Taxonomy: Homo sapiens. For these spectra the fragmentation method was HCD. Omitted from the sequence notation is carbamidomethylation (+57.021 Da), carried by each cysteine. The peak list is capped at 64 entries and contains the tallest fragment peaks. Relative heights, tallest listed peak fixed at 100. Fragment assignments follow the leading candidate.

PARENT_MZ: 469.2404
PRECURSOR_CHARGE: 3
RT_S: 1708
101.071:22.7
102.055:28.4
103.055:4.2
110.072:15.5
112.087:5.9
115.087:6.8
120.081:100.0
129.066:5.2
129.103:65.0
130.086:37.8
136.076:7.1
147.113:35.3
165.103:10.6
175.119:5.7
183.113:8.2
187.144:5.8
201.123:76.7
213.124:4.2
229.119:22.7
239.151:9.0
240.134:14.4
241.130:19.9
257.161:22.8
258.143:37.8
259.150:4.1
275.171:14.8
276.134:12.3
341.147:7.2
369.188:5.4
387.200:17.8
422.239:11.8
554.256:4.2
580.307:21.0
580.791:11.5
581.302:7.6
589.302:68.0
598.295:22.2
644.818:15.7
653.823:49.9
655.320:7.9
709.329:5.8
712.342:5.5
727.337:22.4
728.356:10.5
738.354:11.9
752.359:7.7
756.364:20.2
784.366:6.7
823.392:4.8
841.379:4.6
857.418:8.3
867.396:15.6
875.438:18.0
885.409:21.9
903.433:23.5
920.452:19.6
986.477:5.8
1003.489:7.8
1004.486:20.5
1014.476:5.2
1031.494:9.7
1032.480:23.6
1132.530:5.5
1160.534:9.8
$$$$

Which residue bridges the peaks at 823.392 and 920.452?
Subtraction gives 97.060, which matches the residue mass of proline (P) (97.053).

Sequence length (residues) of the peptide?
13 residues long.

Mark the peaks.
ion	m/z
immonium Q	101.071
immonium E	102.055
immonium R-NH3	112.087
immonium F	120.081
internal AG	129.066
y1-H2O	129.103
y1-NH3	130.086
y1	147.113
a2	201.123
b2	229.119
y2-H2O	257.161
y2-NH3	258.143
y2	275.171
internal FQ	276.134
internal PAGD	341.147
internal ETR-H2O	369.188
internal ETR	387.200
y3	422.239
y5	580.307
y11-NH3(2+)	580.791
y11(2+)	589.302
y12-H2O(2+)	644.818
y12(2+)	653.823
y7	752.359
y8	823.392
y9	920.452

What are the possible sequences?
VETRPAGDGTFQK [very strong]

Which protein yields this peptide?
HLA class I histocompatibility antigen, A alpha chain (HLA-A, P04439), residues 255 to 267 (other genes whose proteins hold it: 5).

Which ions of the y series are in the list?
y1, y2, y3, y5, y7, y8, y9, y11 and y12.

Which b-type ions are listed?
b2.

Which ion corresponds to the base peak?
m/z 120.081 corresponds to immonium F, i.e. the immonium ion of phenylalanine.